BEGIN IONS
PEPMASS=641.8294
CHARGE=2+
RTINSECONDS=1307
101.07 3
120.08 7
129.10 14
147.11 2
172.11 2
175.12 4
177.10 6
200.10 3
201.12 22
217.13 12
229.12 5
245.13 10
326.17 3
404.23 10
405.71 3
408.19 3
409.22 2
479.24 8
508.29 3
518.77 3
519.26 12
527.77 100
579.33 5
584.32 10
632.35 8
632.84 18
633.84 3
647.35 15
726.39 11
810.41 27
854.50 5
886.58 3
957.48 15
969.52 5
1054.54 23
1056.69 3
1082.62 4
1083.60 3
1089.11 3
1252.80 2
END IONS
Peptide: DLPFYKDGTAR
Conf.: secure, 99%
Other contenders: none found
Modifications: none | Elemental formula: C58H87N15O18 | Calculated mass: 1281.6354 Da | Backbone bonds with an ion: 8 of 10 | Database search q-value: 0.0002 | Neutral mass: 1281.644 Da
Peak annotations: 120.08 [Imm-F]; 175.12 [y1]; 201.12 [a2]; 217.13 [int(PF-CO)]; 229.12 [b2]; 245.13 [int(PF)]; 326.17 [b3]; 404.23 [y4]; 405.71 [y7^2]; 479.24 [y8^2]; 518.77 [y9-H2O^2]; 519.26 [y5]; 527.77 [y9^2]; 584.32 [y10^2]; 647.35 [y6]; 810.41 [y7]; 957.48 [y8]; 1054.54 [y9]
Probable co-eluting peptide: QALDKFAVAYR, 2+, precursor 641.35. Ions: 200.10 [b2]; 409.22 [y3]; 508.29 [y4]; 579.33 [y5]; 726.39 [y6]; 854.50 [y7]; 969.52 [y8]

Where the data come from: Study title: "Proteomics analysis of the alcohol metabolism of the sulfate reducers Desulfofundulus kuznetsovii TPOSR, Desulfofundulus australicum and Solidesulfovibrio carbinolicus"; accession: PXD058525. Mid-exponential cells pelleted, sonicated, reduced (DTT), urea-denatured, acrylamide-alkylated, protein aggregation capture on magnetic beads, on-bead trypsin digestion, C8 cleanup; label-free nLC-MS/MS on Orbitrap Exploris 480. The sample: material: cells; genotype: wild type; treatment: electron donor: ethanol; dose: 20 mM; medium: sulfate basal medium with cobalt and vitamin B12; time: mid-exponential phase. The peptides result from digestion with trypsin. Acquisition: HCD on Orbitrap Exploris 480.